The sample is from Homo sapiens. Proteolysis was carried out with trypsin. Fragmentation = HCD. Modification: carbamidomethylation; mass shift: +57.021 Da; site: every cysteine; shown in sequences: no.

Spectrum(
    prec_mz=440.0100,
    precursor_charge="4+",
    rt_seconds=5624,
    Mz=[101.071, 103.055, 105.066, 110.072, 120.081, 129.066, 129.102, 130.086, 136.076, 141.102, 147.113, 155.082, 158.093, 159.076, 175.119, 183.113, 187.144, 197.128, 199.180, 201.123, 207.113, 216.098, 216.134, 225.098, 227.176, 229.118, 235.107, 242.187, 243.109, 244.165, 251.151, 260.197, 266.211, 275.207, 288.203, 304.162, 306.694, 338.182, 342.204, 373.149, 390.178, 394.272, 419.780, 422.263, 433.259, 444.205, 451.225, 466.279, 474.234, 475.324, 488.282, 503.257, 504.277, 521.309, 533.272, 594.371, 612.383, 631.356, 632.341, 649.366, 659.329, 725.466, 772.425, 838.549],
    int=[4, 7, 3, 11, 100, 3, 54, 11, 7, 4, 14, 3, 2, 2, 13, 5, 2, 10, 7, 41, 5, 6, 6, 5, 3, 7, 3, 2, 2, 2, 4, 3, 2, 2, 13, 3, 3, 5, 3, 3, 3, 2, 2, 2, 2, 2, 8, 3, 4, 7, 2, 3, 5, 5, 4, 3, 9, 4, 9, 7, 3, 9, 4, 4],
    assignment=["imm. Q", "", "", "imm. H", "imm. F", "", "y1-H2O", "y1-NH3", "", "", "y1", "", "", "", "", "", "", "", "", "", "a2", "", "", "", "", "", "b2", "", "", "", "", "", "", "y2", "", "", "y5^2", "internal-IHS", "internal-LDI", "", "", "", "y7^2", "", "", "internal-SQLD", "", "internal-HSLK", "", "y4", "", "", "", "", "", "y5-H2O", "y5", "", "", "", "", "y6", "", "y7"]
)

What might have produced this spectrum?
FSKSQLDIIIHSLKK
Certainty: 0.90

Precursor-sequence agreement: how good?
The calculated m/z comes out at 440.0135, for an error of -7.8 ppm.

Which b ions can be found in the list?
b2.